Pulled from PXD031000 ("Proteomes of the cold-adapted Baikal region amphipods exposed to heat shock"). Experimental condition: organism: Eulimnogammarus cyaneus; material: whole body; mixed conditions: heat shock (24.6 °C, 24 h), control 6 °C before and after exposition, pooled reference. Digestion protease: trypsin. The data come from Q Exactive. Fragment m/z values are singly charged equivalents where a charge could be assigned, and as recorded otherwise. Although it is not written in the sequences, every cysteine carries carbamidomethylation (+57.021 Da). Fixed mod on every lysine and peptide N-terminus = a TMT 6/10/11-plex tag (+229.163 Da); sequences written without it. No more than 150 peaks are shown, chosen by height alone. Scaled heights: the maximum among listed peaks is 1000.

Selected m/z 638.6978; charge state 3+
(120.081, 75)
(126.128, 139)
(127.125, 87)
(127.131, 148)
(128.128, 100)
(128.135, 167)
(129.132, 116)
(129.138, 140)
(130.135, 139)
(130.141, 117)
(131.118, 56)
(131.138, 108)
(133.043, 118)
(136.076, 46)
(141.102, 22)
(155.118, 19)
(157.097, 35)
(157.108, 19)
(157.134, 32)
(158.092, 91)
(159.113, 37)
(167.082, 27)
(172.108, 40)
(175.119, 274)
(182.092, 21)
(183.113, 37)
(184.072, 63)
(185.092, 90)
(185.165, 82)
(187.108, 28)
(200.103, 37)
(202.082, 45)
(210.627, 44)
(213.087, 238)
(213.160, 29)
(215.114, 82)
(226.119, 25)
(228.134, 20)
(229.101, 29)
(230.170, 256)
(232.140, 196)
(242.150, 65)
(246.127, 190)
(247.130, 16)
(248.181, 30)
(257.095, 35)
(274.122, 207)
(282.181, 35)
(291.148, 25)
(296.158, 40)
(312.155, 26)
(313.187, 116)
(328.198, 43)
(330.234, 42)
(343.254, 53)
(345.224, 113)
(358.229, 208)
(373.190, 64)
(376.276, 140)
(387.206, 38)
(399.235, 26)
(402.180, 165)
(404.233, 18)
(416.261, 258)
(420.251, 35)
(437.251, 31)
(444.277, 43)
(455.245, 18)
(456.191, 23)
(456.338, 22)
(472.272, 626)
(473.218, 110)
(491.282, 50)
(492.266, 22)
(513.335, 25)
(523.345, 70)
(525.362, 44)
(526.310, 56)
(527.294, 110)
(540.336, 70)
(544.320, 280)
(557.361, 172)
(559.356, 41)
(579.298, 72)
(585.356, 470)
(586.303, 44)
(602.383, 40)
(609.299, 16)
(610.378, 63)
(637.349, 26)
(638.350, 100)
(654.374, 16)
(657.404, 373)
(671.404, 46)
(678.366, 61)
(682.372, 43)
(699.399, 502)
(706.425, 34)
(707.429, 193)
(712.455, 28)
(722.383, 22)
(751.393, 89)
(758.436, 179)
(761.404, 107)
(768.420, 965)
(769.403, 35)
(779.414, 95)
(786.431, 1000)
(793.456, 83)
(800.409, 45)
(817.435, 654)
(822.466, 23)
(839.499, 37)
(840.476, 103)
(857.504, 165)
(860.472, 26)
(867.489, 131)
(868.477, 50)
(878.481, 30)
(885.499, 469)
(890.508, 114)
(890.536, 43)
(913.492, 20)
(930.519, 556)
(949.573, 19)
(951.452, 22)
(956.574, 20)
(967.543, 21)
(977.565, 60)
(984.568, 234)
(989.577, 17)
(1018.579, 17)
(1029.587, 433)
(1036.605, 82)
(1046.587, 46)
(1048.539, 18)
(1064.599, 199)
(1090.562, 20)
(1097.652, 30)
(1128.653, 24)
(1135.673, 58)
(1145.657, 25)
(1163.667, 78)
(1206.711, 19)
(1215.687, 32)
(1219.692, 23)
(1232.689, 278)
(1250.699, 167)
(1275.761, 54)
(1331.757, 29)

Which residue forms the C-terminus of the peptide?
Arginine, R.

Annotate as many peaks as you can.
- 175.119: y1 +R
- 232.140: y2 +G
- 345.224: y3 +L
- 416.261: y4 +A
- 544.320: y5 +Q
- 657.404: y6 +L
- 817.435: y7 +C
- 930.519: y8 +I
- 1029.587: y9 +V
- 1128.653: y10 +V
- 1215.687: y11 +S
- 358.229: b1 +Q
- 472.272: b2 +N
- 585.356: b3 +L
- 699.399: b4 +N
- 786.431: b5 +S
- 885.499: b6 +V
- 984.568: b7 +V
- 1097.652: b8 +I
- 157.108: y1-H2O
- 158.092: y1-NH3
- 215.114: y2-NH3
- 328.198: y3-NH3
- 399.235: y4-NH3
- 527.294: y5-NH3
- 800.409: y7-NH3
- 913.492: y8-NH3
- 455.245: b2-NH3
- 682.372: b4-NH3
- 768.420: b5-H2O
- 769.403: b5-NH3
- 867.489: b6-H2O
- 868.477: b6-NH3
- 967.543: b7-NH3
- 330.234: a1
- 444.277: a2
- 557.361: a3
- 671.404: a4
- 758.436: a5
- 857.504: a6
- 956.574: a7
- 159.113: SV-CO internal
- 172.108: QA-CO internal
- 184.072: NS-H2O internal
- 185.165: VI-CO internal
- 187.108: SV internal
- 200.103: QA internal
- 202.082: NS internal
- 213.160: VI internal
- 228.134: NL internal
- 242.150: LQ internal
- 246.127: IC-CO internal
- 274.122: IC internal
- 313.187: LQA internal
- 373.190: VIC internal
- 387.206: ICL internal
- 402.180: CLQ internal
- 473.218: CLQA internal
- 133.043: Imm-C(cam)
- 230.170: whole tag
- 126.128: tag reporter
- 127.125: tag reporter
- 127.131: tag reporter
- 128.128: tag reporter
- 128.135: tag reporter
- 129.132: tag reporter
- 129.138: tag reporter
- 130.135: tag reporter
- 130.141: tag reporter
- 131.138: tag reporter
- 247.130: IC-CO internal isotope

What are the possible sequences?
- QNLNSVVICLQALGR, probability 99%

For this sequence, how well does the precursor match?
The theoretical m/z is 638.6979, which gives an error of -0.2 ppm.